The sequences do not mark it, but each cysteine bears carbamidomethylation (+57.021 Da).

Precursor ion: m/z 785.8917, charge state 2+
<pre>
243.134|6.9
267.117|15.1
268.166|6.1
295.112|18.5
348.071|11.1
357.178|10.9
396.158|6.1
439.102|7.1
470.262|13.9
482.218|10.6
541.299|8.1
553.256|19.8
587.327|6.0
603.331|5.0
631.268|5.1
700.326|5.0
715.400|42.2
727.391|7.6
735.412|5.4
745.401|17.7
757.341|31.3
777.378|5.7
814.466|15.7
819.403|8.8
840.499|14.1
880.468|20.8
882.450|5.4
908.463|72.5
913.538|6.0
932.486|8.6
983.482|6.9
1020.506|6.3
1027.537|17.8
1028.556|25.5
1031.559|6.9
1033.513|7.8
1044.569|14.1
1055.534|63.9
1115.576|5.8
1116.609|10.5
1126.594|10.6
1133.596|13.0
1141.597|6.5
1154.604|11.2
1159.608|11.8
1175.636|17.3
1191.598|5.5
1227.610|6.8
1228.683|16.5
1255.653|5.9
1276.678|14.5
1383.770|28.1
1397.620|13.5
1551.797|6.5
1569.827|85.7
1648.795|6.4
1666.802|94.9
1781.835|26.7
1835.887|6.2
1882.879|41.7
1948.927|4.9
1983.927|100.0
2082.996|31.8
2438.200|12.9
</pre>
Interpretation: M(+15.99)FTFDVVPGDSVLK, probability 90%
Molecular formula: C72H111N15O22S
Monoisotopic mass: 1569.7749 Da
Mass error: -3.8 ppm
From protein: Alanine dehydrogenase (SRIMR7_37745, A0ABY3ZEW4)
Stretches of unproven order: M1-F2, P8-K14
Peak labels:
- 715.400: y7
- 1028.556: y10
- 295.112: b2
- 1175.636: y11
- 814.466: y8
- 267.117: a2
- 1276.678: y12
- 396.158: b3
- 913.538: y9
- 777.378: p-NH3 2+

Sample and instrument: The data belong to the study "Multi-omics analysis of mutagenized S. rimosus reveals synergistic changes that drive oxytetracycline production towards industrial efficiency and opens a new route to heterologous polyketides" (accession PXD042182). The sample under study is from Streptomyces rimosus subsp. rimosus. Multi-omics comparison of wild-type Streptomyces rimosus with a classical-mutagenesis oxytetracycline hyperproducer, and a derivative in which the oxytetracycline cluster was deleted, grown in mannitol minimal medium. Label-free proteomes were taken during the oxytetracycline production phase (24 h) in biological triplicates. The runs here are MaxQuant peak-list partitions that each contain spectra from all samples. Sample conditions: material: cells. The digestion used trypsin. Data were collected on Q Exactive HF. Processing: isotope clusters collapsed and converted to charge 1; other peaks left as measured.